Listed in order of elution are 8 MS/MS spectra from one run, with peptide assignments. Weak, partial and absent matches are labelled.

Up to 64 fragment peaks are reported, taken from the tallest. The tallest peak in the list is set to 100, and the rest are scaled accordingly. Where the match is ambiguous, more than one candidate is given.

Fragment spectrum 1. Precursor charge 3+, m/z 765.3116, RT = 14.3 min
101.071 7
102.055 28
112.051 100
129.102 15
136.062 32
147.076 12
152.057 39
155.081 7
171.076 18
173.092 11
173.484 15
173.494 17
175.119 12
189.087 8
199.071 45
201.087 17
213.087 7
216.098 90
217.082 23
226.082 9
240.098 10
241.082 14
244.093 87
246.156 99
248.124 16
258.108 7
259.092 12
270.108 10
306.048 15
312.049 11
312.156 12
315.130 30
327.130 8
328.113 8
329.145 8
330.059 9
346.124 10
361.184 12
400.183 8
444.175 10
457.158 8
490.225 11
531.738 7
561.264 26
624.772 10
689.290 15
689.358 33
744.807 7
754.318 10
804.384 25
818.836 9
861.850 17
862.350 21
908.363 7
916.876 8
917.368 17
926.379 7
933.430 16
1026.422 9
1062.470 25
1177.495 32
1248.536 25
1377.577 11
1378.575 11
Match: [+57.0215]-GEAEQSEEEADEEDKAEDAR (0.70) or none of these (0.30)
Annotated peaks: {"246.156": "y2", "216.098": "a2", "244.093": "b2", "199.071": "internal SE-18", "689.358": "y6", "1177.495": "y10", "315.130": "b3", "102.055": "immonium E", "561.264": "y5", "1062.470": "y9", "1248.536": "y11", "804.384": "y7", "217.082": "internal SE", "862.350": "y15^2 13C", "917.368": "y16-17^2", "201.087": "internal EA", "861.850": "y15^2", "933.430": "y8", "689.290": "y12^2", "241.082": "internal EE-18", "259.092": "internal EE", "361.184": "y3", "175.119": "y1", "173.092": "internal EA-28", "1378.575": "y12 13C", "490.225": "y4", "1377.577": "y12", "444.175": "b4", "624.772": "y11^2", "346.124": "internal SEE", "240.098": "internal EQ-18", "226.082": "b2-18", "328.113": "internal SEE-18", "329.145": "internal AEQ", "189.087": "internal SE-28", "916.876": "y16-18^2", "258.108": "internal EQ", "744.807": "y13-18^2", "531.738": "y9^2", "101.071": "immonium Q"}

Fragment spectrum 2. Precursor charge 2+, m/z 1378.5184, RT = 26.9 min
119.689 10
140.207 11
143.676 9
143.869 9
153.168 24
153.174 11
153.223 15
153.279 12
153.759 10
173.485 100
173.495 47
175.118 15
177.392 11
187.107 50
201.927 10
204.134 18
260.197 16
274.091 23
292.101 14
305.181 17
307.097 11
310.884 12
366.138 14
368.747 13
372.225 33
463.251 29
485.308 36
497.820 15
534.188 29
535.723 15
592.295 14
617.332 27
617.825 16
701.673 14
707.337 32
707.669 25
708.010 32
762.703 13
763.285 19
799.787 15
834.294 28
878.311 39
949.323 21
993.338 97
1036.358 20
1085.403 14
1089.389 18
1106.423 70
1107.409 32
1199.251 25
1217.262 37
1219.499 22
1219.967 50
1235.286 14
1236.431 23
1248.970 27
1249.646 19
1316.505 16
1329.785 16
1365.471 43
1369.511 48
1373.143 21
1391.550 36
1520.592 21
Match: [+57.0215]-MESEGGADDSAEEGDLLDDDDNEDR (0.60) or none of these (0.40)
Annotated peaks: {"993.338": "y8", "1106.423": "y9", "1219.967": "y23^2", "1369.511": "precursor-18^2", "1365.471": "b13", "878.311": "y7", "1391.550": "y12", "1107.409": "b11", "534.188": "b4", "834.294": "b8", "1236.431": "b12", "1219.499": "y10", "949.323": "b9", "1520.592": "y13", "1036.358": "b10", "763.285": "y6", "1089.389": "b11-18", "1316.505": "y11-18", "175.118": "y1"}

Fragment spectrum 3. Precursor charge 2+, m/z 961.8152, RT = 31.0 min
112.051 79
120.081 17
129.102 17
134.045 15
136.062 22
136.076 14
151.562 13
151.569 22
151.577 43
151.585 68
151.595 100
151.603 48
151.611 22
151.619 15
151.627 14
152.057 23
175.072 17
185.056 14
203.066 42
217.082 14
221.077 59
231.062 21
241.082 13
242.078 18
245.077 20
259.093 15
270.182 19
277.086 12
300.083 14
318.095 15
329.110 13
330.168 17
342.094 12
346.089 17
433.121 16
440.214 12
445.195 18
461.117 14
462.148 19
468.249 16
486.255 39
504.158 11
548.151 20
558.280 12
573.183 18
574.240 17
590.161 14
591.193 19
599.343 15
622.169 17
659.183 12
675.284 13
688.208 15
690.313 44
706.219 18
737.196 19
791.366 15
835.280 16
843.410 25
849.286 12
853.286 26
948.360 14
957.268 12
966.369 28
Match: DSGSDEDFLM[+15.9949]EDDDDSD (0.99)
Annotated peaks: {"221.077": "y2", "203.066": "b2", "966.369": "b9", "853.286": "b8", "548.151": "y5-18", "591.193": "b6", "462.148": "b5", "573.183": "b6-18", "706.219": "b7", "242.078": "b3-18", "346.089": "internal DDD", "175.072": "a2", "120.081": "immonium F", "835.280": "b8-18", "433.121": "y4-18", "134.045": "y1", "688.208": "b7-18", "318.095": "y3-18", "185.056": "b2-18", "461.117": "internal DDDD", "948.360": "b9-18", "329.110": "b4-18", "957.268": "y8"}

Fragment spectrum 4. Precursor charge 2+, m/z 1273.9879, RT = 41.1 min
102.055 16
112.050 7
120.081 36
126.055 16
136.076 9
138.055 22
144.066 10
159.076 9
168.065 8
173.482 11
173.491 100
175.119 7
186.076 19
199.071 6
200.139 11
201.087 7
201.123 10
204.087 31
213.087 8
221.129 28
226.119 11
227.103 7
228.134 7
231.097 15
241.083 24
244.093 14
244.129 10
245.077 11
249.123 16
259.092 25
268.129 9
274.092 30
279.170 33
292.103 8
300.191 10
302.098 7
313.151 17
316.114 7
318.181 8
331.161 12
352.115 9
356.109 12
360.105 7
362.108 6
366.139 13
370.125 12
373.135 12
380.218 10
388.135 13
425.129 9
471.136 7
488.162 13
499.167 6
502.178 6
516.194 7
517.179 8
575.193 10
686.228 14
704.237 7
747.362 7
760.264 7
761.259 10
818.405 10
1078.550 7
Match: NEEDSEGSSDEDEDEDGVSAATFL (0.90)
Annotated peaks: {"120.081": "immonium F", "279.170": "y2", "102.055": "immonium E", "244.093": "b2", "686.228": "b6-18", "488.162": "b4", "356.109": "b3-17", "331.161": "internal SAAT", "373.135": "b3", "226.119": "internal GVS-18", "380.218": "y3", "244.129": "internal GVS", "761.259": "b7", "575.193": "b5", "704.237": "b6", "302.098": "internal EDG", "471.136": "b4-17", "360.105": "internal DED"}

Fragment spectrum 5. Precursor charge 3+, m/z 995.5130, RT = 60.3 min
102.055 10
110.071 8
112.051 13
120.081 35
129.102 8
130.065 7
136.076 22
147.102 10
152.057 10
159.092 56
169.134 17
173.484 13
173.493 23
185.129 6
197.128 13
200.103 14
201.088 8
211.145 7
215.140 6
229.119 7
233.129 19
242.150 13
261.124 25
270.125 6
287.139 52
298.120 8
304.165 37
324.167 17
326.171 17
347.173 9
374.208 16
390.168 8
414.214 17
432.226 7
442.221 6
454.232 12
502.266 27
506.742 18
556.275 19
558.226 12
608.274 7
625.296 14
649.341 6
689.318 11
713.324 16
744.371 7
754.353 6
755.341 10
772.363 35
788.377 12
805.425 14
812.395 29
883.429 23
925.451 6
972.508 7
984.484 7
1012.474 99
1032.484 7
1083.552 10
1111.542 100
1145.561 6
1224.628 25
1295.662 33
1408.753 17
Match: SVHPYEVAEVIALPVEQGNFPYLQWV (0.90)
Annotated peaks: {"1111.542": "b10", "1012.474": "b9", "159.092": "immonium W", "304.165": "y2", "120.081": "immonium F", "1295.662": "b12", "812.395": "b7", "502.266": "internal PYLQ", "261.124": "internal PY", "1224.628": "b11", "883.429": "b8", "136.076": "immonium Y", "233.129": "internal PY-28", "556.275": "b10^2", "506.742": "b9^2", "414.214": "y3-18", "324.167": "b3", "326.171": "internal PVE", "1408.753": "b13", "169.134": "internal PV-28", "713.324": "b6", "374.208": "internal PYL", "625.296": "internal PVEQGN", "805.425": "y6", "242.150": "internal LQ", "197.128": "internal PV", "454.232": "internal PVEQ", "689.318": "internal PYEVAE", "1083.552": "a10", "102.055": "immonium E", "110.071": "immonium H", "201.088": "internal AE", "390.168": "internal PYE", "211.145": "internal LP", "229.119": "internal EV", "432.226": "y3", "984.484": "a9", "442.221": "b8^2", "185.129": "internal IA"}

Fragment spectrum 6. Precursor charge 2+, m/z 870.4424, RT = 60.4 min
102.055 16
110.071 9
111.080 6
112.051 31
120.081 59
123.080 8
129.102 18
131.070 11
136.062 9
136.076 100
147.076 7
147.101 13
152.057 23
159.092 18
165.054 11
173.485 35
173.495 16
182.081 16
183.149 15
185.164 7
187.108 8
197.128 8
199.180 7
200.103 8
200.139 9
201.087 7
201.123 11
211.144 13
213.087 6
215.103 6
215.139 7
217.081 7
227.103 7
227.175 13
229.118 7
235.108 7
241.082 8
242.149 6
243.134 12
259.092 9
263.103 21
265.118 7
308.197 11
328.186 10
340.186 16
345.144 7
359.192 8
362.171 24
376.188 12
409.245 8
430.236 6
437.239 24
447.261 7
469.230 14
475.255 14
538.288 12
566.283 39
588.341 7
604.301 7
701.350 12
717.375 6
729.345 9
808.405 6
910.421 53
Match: FDVILLEPPLEEYY (0.99)
Annotated peaks: {"136.076": "immonium Y", "120.081": "immonium F", "910.421": "y7", "566.283": "internal PPLEE", "362.171": "b3", "437.239": "internal LEPP", "263.103": "b2", "182.081": "y1", "340.186": "internal LEP", "102.055": "immonium E", "475.255": "b4", "469.230": "internal PLEE", "308.197": "internal PPL", "328.186": "internal DVI", "729.345": "internal PPLEEY", "447.261": "a4", "235.108": "a2", "588.341": "b5", "345.144": "y2"}

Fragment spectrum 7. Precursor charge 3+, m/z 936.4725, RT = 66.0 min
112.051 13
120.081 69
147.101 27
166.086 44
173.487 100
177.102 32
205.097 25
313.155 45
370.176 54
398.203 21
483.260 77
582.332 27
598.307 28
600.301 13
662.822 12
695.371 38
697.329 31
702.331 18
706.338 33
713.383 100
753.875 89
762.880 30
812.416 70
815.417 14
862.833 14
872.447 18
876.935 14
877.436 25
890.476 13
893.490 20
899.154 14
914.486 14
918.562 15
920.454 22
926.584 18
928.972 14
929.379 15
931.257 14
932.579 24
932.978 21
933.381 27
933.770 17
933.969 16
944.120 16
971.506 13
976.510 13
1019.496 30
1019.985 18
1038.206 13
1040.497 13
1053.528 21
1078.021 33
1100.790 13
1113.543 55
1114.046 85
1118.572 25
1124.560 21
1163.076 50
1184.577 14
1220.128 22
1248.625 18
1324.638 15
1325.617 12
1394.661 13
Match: TGPAATTLPDGAAAESLVESSEVAVIGFF (0.90)
Annotated peaks: {"713.383": "b8", "483.260": "y4", "120.081": "immonium F", "370.176": "y3", "313.155": "y2", "166.086": "y1", "695.371": "b8-18", "582.332": "y5", "398.203": "b5", "1124.560": "b13", "1053.528": "b12", "1324.638": "b15", "1184.577": "y11", "600.301": "b7"}

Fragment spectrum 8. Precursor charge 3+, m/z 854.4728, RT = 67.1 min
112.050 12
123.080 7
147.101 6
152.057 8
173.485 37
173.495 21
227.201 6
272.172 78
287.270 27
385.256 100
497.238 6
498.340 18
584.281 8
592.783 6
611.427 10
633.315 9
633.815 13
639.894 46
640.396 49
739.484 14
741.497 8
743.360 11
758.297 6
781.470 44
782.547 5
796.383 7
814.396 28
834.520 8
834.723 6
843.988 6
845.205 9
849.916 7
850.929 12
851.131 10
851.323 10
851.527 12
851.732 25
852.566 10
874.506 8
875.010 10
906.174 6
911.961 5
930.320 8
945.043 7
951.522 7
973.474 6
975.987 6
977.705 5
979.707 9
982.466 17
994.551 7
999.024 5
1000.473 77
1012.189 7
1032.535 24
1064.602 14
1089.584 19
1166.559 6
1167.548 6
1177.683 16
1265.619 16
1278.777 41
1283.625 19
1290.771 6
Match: EALTQAEAWPSVPTDLLQLLLPR (0.90)
Annotated peaks: {"385.256": "y3", "272.172": "y2", "1000.473": "b9", "640.396": "y11^2 13C", "639.894": "y11^2", "781.470": "y14^2", "1278.777": "y11", "814.396": "b8", "1283.625": "b12", "498.340": "y4", "982.466": "b9-18", "1265.619": "b12-18", "739.484": "y6", "743.360": "b7", "852.566": "y7", "611.427": "y5", "875.010": "y15^2 13C", "874.506": "y15^2", "796.383": "b8-18"}

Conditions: The sample is from Homo sapiens. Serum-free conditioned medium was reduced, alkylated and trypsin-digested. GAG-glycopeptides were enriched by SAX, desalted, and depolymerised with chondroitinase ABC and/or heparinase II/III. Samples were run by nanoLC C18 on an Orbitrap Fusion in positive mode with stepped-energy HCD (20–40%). Conditions of this sample: strain: SH-SY5Y; material: conditioned culture medium (secretome); genotype: wild type; medium: serum-free RPMI. Proteolytic enzyme: trypsin. How were the spectra acquired? On Orbitrap Fusion, using HCD.